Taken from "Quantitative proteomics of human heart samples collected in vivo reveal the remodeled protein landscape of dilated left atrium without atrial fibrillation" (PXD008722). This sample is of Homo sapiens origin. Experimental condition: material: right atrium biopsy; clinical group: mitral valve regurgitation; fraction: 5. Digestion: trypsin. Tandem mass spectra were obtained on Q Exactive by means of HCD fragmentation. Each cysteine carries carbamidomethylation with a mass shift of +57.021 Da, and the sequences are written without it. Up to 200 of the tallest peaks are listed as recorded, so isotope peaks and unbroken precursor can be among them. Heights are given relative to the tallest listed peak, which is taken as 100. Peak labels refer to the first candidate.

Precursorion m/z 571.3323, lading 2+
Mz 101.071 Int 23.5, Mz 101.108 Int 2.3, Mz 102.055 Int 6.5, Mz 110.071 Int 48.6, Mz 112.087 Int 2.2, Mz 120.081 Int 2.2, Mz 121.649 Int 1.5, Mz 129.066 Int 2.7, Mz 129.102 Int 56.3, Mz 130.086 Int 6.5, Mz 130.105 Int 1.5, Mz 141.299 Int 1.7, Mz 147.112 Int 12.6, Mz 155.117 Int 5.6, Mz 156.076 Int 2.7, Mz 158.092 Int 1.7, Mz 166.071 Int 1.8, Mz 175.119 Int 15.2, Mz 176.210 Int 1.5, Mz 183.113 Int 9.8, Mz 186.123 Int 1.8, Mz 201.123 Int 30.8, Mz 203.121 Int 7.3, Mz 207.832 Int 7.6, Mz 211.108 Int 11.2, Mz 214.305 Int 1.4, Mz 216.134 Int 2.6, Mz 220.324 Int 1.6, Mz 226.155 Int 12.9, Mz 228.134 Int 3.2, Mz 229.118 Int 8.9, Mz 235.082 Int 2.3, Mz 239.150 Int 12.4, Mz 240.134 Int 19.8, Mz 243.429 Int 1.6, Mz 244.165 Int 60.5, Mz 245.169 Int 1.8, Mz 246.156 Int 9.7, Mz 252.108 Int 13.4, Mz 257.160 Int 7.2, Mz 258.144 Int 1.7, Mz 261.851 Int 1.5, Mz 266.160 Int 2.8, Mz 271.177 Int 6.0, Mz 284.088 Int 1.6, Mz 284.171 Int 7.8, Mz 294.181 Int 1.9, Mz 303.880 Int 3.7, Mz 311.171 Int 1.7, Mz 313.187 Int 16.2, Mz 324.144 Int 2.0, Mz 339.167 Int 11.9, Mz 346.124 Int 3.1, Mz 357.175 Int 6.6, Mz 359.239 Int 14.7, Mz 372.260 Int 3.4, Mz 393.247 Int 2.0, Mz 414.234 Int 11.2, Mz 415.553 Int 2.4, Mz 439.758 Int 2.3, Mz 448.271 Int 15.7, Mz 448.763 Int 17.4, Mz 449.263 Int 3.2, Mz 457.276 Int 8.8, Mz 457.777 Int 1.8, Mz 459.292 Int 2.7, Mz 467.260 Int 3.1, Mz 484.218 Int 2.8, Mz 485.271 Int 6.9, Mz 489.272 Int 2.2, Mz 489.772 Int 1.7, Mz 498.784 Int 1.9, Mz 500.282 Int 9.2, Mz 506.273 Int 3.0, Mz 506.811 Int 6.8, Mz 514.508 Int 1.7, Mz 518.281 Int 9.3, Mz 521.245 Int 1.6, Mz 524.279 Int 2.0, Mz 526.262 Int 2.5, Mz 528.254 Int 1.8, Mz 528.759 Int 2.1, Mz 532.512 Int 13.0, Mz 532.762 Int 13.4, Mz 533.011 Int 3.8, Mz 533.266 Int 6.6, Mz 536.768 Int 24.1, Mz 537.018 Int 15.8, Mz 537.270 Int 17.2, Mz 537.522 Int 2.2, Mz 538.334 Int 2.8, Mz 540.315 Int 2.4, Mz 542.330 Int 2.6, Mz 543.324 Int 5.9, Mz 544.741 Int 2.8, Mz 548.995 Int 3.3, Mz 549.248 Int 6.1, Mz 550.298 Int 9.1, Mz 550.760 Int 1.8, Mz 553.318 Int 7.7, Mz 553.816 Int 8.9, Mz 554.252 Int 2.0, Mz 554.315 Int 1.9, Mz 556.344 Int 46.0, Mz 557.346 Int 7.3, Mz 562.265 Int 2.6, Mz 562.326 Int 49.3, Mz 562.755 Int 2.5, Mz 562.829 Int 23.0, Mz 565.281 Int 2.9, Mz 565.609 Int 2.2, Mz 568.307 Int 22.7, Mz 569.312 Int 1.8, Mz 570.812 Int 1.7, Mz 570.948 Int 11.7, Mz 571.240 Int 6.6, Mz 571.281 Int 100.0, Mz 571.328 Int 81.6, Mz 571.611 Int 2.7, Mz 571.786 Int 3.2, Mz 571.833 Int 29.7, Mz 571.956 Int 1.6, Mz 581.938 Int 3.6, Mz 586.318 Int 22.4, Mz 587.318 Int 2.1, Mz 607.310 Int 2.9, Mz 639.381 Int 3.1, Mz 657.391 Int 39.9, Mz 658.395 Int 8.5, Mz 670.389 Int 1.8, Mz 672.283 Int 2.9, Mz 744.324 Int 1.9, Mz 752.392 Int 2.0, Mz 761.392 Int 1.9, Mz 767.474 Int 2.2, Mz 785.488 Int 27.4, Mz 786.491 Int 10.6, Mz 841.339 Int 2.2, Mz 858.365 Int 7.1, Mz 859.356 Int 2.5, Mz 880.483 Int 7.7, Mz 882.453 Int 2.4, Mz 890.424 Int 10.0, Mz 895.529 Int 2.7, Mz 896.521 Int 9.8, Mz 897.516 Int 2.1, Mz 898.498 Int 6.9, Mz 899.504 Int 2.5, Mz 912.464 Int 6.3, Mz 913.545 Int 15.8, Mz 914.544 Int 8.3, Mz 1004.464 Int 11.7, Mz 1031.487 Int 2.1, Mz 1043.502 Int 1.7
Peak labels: precursor^2 571.33, y2 244.17, y1-H2O 129.10, precursor-H2O^2 562.33, y5 556.34, y6 657.39, a2 201.12, precursor^2 M+1 571.83, y7 785.49, imm. Q 101.07, precursor-H2O^2 M+1 562.83, b5-H2O 568.31, b5 586.32, y8-NH3^2 448.76, internal PSK 313.19, y8 913.55, y8-H2O^2 448.27, y2-H2O 226.16, y1 147.11, b3-H2O 339.17, internal KTPS 414.23, b2-H2O 211.11, y7 M+1 786.49, y8-NH3 896.52, b2 229.12, y8^2 457.28, y6 M+1 658.40, y8 M+1 914.54, b8-H2O 880.48, y5 M+1 557.35, internal QK 257.16, b8 898.50, b4 485.27, y9^2 506.81, b3 357.18, a1 102.06, y1-NH3 130.09, y3 372.26, internal VQ 228.13, y8-NH3^2 M+1 449.26, y6-H2O 639.38, b4-H2O 467.26, y5-H2O 538.33, y8-H2O 895.53, y4 459.29, internal SK 216.13, b8 M+1 899.50, imm. K 101.11, b9-H2O^2 489.27, y7-H2O 767.47, b5 M+1 587.32, y7^2 393.25, b7-H2O 752.39, y2 M+1 245.17, b5-H2O M+1 569.31, y8^2 M+1 457.78, b9-H2O^2 M+1 489.77, y1-H2O M+1 130.11
Ranked matches:
1) EVQKTPSKPK, near certain
Calculated mass: 1140.6503 Da
Error: -0.2 ppm
Bond coverage: 9 of 9
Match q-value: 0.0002
Protein match: Triadin (TRDN, Q13061)
Protein positions: 239-248
Organism: Homo sapiens
Measured neutral mass: 1140.650 Da